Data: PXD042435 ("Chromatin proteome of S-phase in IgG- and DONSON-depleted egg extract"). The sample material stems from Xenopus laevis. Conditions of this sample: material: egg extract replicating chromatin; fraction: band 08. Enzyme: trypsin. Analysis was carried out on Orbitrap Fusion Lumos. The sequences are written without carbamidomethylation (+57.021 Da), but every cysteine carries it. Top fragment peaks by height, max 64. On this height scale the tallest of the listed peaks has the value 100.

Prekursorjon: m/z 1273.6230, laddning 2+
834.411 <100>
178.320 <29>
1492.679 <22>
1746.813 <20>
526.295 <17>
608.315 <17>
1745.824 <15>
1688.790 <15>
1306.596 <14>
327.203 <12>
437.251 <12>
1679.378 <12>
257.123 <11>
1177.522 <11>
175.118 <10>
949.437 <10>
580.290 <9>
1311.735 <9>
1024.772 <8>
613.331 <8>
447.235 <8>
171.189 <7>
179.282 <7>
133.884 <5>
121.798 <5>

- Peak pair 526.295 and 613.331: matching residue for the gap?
  The two peaks differ by 87.036; this matches serine (S), residue mass 87.032.

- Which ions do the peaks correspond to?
  175.118: y1
437.251: y3
608.315: y5
834.411: y7
949.437: y8
1306.596: y11
1492.679: y13
1688.790: y15
1745.824: y16
327.203: b3
526.295: b5
613.331: b6
257.123: int QQ
1746.813: y16 isotope

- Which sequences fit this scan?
  1) VVQQASSTGPVSVEDIDPEGNYVR (99%)

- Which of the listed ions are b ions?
  b3, b5 and b6.

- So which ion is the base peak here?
  The ion y7 gives the peak at m/z 834.411; it corresponds to the last 7 residues (PEGNYVR), charge 1+.

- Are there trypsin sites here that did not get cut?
  Missed sites: 0.